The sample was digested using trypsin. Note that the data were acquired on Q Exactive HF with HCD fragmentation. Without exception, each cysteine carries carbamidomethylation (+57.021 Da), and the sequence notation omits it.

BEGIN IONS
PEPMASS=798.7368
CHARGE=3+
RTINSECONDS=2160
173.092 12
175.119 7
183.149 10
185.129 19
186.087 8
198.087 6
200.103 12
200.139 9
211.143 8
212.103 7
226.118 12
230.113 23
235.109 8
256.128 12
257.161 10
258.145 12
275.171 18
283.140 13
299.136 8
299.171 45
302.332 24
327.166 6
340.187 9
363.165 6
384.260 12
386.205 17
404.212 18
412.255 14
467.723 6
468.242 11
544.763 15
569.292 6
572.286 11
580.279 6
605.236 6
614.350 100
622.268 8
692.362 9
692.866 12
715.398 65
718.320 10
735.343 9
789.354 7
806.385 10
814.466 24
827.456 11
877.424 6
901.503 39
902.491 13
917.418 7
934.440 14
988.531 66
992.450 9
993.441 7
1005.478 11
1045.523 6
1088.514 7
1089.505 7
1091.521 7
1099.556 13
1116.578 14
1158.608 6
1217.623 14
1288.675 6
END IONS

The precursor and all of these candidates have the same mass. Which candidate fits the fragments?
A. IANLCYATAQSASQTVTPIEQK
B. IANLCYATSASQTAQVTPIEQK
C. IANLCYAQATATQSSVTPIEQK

Which one? C, IANLCYAQATATQSSVTPIEQK. Ion types: b and y; matched: 12 for A, 11 for B and 17 for C.

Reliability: 99%
Assignments: 173.092 is int AT | 183.149 is int PI-CO | 185.129 is b_2 | 186.087 is int AN | 200.103 is int AQ | 211.143 is int PI | 212.103 is int TQ-H2O | 230.113 is int TQ | 235.109 is int YA | 257.161 is y_2-H2O | 258.145 is y_2-NH3 | 275.171 is y_2 | 299.171 is b_3 | 340.187 is int PIE | 363.165 is int YAQ | 384.260 is a_4 | 386.205 is y_3-H2O | 404.212 is y_3 | 412.255 is b_4 | 468.242 is int PIEQ | 572.286 is b_5 | 614.350 is y_5 | 715.398 is y_6 | 718.320 is b_6-NH3 | 735.343 is b_6 | 789.354 is b_7-NH3 | 806.385 is b_7 | 814.466 is y_7 | 901.503 is y_8 | 917.418 is b_8-NH3 | 934.440 is b_8 | 988.531 is y_9 | 1005.478 is b_9 | 1088.514 is b_10-H2O | 1089.505 is b_10-NH3 | 1099.556 is y_10-NH3 | 1116.578 is y_10 | 1288.675 is y_12